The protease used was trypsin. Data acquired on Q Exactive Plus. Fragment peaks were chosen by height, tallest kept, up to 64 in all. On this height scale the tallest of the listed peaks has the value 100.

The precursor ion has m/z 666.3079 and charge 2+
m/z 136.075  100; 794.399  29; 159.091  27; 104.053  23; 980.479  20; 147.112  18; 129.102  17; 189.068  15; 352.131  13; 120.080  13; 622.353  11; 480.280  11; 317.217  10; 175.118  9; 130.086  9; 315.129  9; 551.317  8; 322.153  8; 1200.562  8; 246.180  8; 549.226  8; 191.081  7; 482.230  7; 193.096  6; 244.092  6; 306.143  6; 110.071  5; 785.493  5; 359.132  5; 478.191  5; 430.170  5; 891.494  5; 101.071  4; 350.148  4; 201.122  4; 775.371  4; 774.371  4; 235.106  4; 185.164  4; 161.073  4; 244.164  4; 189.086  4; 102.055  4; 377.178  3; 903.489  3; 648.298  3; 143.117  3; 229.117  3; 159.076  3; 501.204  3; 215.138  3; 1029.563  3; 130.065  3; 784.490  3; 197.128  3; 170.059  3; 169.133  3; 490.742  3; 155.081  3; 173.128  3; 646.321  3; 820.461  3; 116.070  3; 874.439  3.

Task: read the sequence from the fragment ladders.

From precursor m/z 666.3079 and charge 2+, the neutral mass comes to 1330.601 Da.

y ions read from the C-terminal end; the starting point is water plus a proton (19.018):
y1 147.112: +128.094 = K
y2 246.180: +99.068 = V
y3 317.217: +71.037 = A
y4 480.280: +163.063 = Y
y5 551.317: +71.037 = A
y6 622.353: +71.036 = A
y7 794.399: +172.046 = D(+57.02)
y8 980.479: +186.080 = W
y10 1200.562: +220.083 = a gap that may be G + Y (this step gives no order)
Whole peptide (MH+) minus the last y ion: 131.05 = M

b ions: N-terminus first, starting mass one proton (1.007):
b2 189.068: +188.061 = a gap that may be G + M, or S + T (this step gives no order)
b3 352.131: +163.063 = Y

Between the cleavages of b 189.068 and y 1200.562, by the precursor mass: 57.01 = G

It matches MGYWD[Carbamidomethyl]AAYAVK, which is 1330.602 Da by calculation.

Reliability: 90%
Assigned peaks:
- Imm-Y, 136.075
- y(7), 794.399
- Imm-W, 159.091
- Imm-M, 104.053
- y(8), 980.479
- y(1), 147.112
- y(1)-H2O, 129.102
- b(2), 189.068
- b(3), 352.131
- y(6), 622.353
- y(4), 480.280
- y(3), 317.217
- y(1)-NH3, 130.086
- int. D[Carbamidomethyl]AA, 315.129
- y(5), 551.317
- int. YW-CO, 322.153
- y(10), 1200.562
- y(2), 246.180
- y(8)-NH3++, 482.230
- int. D[Carbamidomethyl]A, 244.092
- int. AAY, 306.143
- int. WD[Carbamidomethyl], 359.132
- int. D[Carbamidomethyl]AAY, 478.191
- int. WD[Carbamidomethyl]A, 430.170
- int. YW, 350.148
- int. AY, 235.106
- a(2), 161.073
- int. AAYA, 377.178
- int. WD[Carbamidomethyl]AA, 501.204
- y(8)++, 490.742